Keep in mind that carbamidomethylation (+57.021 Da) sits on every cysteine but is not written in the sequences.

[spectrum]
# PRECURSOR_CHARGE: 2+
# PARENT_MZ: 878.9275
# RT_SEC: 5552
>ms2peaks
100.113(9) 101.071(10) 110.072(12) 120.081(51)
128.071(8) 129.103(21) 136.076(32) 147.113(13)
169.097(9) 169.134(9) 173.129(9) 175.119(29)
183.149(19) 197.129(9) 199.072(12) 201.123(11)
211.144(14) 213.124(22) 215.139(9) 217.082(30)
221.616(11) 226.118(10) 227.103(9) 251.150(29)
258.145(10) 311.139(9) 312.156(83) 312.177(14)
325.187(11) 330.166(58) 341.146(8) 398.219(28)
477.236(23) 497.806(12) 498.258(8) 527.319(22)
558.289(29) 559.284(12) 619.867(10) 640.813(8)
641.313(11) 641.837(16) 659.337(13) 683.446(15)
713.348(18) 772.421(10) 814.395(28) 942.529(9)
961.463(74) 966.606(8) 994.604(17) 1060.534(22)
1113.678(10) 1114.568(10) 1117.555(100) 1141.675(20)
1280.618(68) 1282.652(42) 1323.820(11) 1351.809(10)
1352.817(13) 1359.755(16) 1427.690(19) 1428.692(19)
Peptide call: DTLFYGVFTSQWHR (99%)
Chemical formula: C83H113N21O22
Error: +2.0 ppm
From protein: Semaphorin-4B (SEMA4B, Q9NPR2)
Location: 337-350
Precursor neutral mass: 1755.840 Da
Matched peaks:
101.071 imm. Q
110.072 imm. H
120.081 imm. F
136.076 imm. Y
175.119 y1
197.129 internal-TL-H2O
199.072 b2-H2O
215.139 internal-TL
217.082 b2
311.139 internal-FY
312.156 b3-H2O
312.177 y2
330.166 b3
477.236 b4
498.258 y3
559.284 y9^2
640.813 y10^2
641.313 y10^2+i
713.348 y5
814.395 y6
961.463 y7
1060.534 y8
1117.555 y9
1280.618 y10
1427.690 y11
1428.692 y11+i

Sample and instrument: The sample was sourced from Homo sapiens. Experimental condition: material: bladder tissue; method: LC-MS/MS, Q Exactive HF. The enzyme used for digestion was trypsin. How were the ions fragmented? By HCD.